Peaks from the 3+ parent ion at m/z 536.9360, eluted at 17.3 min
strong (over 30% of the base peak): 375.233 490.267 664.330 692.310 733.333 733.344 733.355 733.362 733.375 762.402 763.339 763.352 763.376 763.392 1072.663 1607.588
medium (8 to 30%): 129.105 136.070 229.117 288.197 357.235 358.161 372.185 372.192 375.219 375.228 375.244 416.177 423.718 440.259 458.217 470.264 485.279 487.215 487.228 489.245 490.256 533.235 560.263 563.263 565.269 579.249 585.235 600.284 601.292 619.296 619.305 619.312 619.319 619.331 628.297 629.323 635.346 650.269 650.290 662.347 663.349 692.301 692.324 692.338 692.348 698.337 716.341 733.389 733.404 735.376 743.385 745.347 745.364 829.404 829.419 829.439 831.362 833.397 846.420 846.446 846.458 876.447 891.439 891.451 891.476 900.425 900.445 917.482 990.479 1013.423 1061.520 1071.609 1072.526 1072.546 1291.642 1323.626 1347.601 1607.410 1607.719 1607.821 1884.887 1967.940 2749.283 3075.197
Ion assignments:
- internal EDL, 358.16
- y3, 375.23
- b4, 416.18
- y7^2, 423.72
- b9-NH3^2, 487.23
- y4, 490.27
- b10^2, 560.26
- b5, 579.25
- y5-H2O, 601.29
- y5, 619.31
- a6, 664.33
- b6, 692.32
- y6, 733.34
- b13-H2O^2, 743.39
- b7-H2O, 745.35
- b7, 763.35
- y7-NH3, 829.40
- y7, 846.42
- b8, 876.45
- y8-NH3, 900.45
- y8, 917.48
- b9, 990.48
- y11-NH3, 1291.64
ID: DGKDYIALNEDLRS (weak); alternatively DGKDYLALNEDLRS (weak)

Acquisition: Taxon: Homo sapiens. Recorded for this sample: run type: fraction series; strain: IHW09023; material: HLA-homozygous B lymphoblastoid cells; medium: RPMI with 15% fetal bovine serum and sodium pyruvate; extract: HLA-DQ-bound peptides (SPVL3 antibody affinity eluate); fraction: RP-HPLC fraction 21. These are peptides measured without any protease digest. MS instrument: TripleTOF 5600.